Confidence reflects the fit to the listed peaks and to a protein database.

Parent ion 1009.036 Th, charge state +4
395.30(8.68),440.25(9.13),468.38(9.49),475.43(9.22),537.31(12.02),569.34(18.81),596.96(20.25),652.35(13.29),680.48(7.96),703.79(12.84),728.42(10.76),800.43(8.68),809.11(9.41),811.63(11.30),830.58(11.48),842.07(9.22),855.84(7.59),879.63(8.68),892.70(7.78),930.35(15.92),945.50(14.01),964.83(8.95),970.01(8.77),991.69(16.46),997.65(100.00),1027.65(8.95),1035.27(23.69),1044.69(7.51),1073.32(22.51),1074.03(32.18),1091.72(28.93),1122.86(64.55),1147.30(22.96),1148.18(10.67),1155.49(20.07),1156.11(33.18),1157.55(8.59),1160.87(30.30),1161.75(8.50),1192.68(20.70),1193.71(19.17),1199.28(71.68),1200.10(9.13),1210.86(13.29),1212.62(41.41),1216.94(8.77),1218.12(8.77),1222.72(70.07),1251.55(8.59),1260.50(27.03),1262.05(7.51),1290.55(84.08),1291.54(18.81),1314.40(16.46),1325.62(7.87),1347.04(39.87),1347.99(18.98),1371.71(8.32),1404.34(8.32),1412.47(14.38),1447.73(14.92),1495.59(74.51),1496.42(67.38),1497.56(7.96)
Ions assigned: 569.34 is y5 | 811.63 is y7 | 1192.68 is y10 | 596.96 is y10++ | 879.63 is y15++ | 1091.72 is y18++ | 1155.49 is y19++ | 1212.62 is y20++ | 1262.05 is y21++ | 1290.55 is y22++ | 1347.04 is y23++ | 1495.59 is y26++ | 1035.27 is y27+++ | 1160.87 is y30+++ | 1222.72 is y32+++ | 440.25 is b5 | 1044.69 is b10 | 1314.40 is b24++ | 680.48 is y6-H2O | 537.31 is b6-NH3 | 652.35 is b7-NH3 | 997.65 is b19-H2O++ or y26+++ | 1193.71 is y10 M+1
Shortlist:
  VGVLANDFDLPSLLGVLQC[Carbamidomethyl]YTVHDLTPFHLEPLAIR | high, 99%
PTMs: carbamidomethylation on C19
Theoretical neutral mass: 4032.1183 Da
Share of listed intensity explained: 50%
Backbone bonds with an ion: 16 of 35
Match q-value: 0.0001
Protein's organism: Trypanosoma brucei
Neutral mass: 4032.115 Da
Order not shown by the fragments: V1-L4, D7-D9, P11-L13, C19-T21, V22-D24, L25-T26, P27-H29, L30-E31, P32-R36

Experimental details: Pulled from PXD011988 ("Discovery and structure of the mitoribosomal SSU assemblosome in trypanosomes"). Sample: Trypanosoma brucei brucei TREU927. Sample details: strain: TREU927; material: affinity-purified mitoribosomal small subunit assembly intermediate. Digestion enzyme: trypsin. The instrument used was LTQ Orbitrap Elite. Low-resolution MS/MS; allow 0.5 m/z on fragment masses.